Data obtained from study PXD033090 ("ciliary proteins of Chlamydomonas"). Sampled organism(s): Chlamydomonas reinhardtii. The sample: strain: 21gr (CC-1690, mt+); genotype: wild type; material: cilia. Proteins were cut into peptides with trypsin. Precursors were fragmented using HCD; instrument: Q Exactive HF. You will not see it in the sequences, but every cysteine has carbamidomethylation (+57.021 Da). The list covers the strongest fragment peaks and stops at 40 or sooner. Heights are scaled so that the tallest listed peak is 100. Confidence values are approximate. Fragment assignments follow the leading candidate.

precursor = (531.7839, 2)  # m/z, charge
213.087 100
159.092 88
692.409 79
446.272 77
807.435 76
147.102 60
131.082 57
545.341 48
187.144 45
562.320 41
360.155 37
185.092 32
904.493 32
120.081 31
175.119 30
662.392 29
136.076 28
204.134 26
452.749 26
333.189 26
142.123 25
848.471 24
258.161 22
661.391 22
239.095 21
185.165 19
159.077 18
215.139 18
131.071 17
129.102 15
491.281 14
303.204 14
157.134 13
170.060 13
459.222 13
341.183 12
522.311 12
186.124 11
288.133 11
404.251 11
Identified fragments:
175.119 y1 +R
333.189 y3 +SA
446.272 y4 +I
545.341 y5 +V
692.409 y6 +F
807.435 y7 +D
904.493 y8 +P
452.749 y8^2
159.077 b2 +SA
131.082 a2
360.155 internal PDF
459.222 internal PDFV
120.081 F immonium
Best match: SAPDFVISAR
P(correct): 99%
Alternatives: none found
Modified residues: none; Molecular formula: C47H75N13O15; Monoisotopic mass: 1061.5506 Da; Matched intensity: 42%; Bonds covered: 7 of 9; Organism: Chlamydomonas reinhardtii; Precursor neutral mass: 1061.553 Da; Stretches of unproven order: S1-A2, S8-A9